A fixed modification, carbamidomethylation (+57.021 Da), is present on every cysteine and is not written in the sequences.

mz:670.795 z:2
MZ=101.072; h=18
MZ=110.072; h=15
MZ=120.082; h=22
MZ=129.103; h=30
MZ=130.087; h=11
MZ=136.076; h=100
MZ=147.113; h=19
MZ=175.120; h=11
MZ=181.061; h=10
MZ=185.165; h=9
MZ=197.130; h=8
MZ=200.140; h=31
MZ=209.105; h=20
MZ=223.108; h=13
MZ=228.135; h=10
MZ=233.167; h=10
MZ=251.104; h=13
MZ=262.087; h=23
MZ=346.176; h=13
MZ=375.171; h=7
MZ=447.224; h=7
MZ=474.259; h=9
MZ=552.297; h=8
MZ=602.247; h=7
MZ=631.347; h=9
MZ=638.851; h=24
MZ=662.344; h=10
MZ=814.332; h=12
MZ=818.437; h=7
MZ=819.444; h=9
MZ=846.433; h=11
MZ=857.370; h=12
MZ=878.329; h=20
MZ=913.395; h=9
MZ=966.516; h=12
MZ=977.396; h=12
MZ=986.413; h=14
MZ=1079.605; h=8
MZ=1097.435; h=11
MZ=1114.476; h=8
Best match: YSLVM[Oxidation]EYM[Dioxidation]EK - good, 85%
Matched intensity: 43%
Cleavages seen: 5 of 9
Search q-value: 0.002
Protein match: Receptor-interacting serine/threonine-protein kinase 1 (RIPK1, Q13546)
Position in protein: 88-97
Measured neutral mass: 1339.575 Da
Stretches of unproven order: Y1-S2, M5-E6, Y7-E9
Peak labels: 129.103 y1-H2O; 130.087 y1-NH3; 136.076 imm Y; 147.113 y1; 223.108 a2; 251.104 b2; 346.176 b3-H2O; 602.247 y4; 814.332 y6-CH4SO; 878.329 y6; 913.395 y7-CH4SO; 977.396 y7

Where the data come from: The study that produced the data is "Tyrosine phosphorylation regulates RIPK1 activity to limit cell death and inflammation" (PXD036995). The origin of the sample is Homo sapiens. Conditions of this sample: strain: HEK293T; material: cells; genotype: overexpression of Flag-tagged human RIPK1; treatment: anti-Flag pull-down of Flag-RIPK1; extract: anti-Flag immunoprecipitate, in-gel tryptic digest. Digestion enzyme: trypsin. How were the spectra acquired? On Orbitrap Fusion, using HCD.